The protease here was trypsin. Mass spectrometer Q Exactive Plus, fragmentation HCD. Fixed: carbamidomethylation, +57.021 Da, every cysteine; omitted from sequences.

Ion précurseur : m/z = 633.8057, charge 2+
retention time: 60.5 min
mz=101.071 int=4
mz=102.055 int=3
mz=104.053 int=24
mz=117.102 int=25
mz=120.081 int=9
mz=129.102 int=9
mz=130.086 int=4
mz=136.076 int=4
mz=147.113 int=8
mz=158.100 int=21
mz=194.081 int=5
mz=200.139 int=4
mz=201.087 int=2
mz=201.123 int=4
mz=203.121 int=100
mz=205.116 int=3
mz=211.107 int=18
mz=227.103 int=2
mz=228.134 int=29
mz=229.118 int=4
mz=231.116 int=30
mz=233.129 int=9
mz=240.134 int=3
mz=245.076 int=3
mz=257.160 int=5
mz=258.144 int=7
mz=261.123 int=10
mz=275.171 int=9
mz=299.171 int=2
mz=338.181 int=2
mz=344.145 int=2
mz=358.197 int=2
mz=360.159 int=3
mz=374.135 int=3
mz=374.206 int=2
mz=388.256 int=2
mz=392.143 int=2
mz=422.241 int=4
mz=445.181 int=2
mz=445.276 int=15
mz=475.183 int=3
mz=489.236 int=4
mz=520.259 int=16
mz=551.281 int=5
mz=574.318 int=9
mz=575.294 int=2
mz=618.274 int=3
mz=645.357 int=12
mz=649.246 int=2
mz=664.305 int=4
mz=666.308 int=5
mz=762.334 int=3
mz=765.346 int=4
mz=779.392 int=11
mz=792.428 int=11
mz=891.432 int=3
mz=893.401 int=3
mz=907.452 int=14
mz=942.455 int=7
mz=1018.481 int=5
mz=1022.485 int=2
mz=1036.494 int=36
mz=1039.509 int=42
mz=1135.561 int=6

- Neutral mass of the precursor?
  Subtract 1.00728 from the m/z and multiply the result by 2: 1265.597 Da.

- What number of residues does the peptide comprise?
  11 residues long.

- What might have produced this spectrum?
  MVEDFAEGLQK, very strong, 99%

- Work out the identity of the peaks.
  Imm-Q (101.071), Imm-E (102.055), Imm-M (104.053), Imm-F (120.081), y1-H2O (129.102), y1-NH3 (130.086), y1 (147.113), int. AE (201.087), int. VE-CO (201.123), a2 (203.121), int. VE-H2O (211.107), int. VE (229.118), b2 (231.116), int. ED (245.076), y2-H2O (257.160), y2-NH3 (258.144), y2 (275.171), int. GLQ (299.171), int. VED (344.145), b3 (360.159), int. EDF-H2O (374.135), y3 (388.256), int. EDF (392.143), y4 (445.276), b4 (475.183), y5 (574.318), y6 (645.357), y7 (792.428), y8 (907.452), y9-H2O (1018.481), y9 (1036.494), y10 (1135.561)